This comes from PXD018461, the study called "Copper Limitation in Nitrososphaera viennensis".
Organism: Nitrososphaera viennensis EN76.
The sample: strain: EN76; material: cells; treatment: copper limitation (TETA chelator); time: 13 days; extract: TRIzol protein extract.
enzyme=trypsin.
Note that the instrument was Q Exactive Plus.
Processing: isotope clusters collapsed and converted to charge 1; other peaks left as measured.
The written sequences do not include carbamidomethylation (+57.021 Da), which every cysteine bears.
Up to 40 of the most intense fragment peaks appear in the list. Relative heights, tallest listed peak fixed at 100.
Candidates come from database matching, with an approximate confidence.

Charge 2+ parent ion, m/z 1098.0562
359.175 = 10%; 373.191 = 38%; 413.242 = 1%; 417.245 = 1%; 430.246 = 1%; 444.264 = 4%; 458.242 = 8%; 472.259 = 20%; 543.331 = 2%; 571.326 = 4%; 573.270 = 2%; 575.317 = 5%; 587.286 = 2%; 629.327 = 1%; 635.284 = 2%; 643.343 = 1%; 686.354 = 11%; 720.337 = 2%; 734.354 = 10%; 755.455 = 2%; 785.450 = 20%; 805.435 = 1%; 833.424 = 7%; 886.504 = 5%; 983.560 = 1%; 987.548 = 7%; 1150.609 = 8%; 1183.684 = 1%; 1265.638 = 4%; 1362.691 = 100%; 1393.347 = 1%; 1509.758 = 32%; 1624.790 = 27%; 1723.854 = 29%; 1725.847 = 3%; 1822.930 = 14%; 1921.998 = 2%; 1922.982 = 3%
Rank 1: ICVVVDFPDYTTPIGTEIR
Confidence: near certain, 99%
Elemental formula: C99H155N23O31S
Theoretical neutral mass: 2194.0980 Da
Error: -0.1 ppm
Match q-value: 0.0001
Protein: Probable thymidylate kinase (tmk, A0A060HPK4)
Protein's organism: Nitrososphaera viennensis
Precursor neutral mass: 2194.098 Da
Labelled peaks:
359.175 = 10% internal CVV; 373.191 = 38% b3; 413.242 = 1% internal VVVD; 417.245 = 1% y3; 430.246 = 1% none; 444.264 = 4% a4; 458.242 = 8% internal CVVV; 472.259 = 20% b4; 543.331 = 2% a5; 571.326 = 4% b5; 573.270 = 2% none; 575.317 = 5% y5; 587.286 = 2% none; 629.327 = 1% none; 635.284 = 2% none; 643.343 = 1% none; 686.354 = 11% b6; 720.337 = 2% none; 734.354 = 10% none; 755.455 = 2% none; 785.450 = 20% y7; 805.435 = 1% none; 833.424 = 7% b7; 886.504 = 5% y8; 983.560 = 1% none; 987.548 = 7% y9; 1150.609 = 8% y10; 1183.684 = 1% none; 1265.638 = 4% y11; 1362.691 = 100% y12; 1393.347 = 1% none; 1509.758 = 32% y13; 1624.790 = 27% y14; 1723.854 = 29% y15; 1725.847 = 3% none; 1822.930 = 14% y16; 1921.998 = 2% y17; 1922.982 = 3% none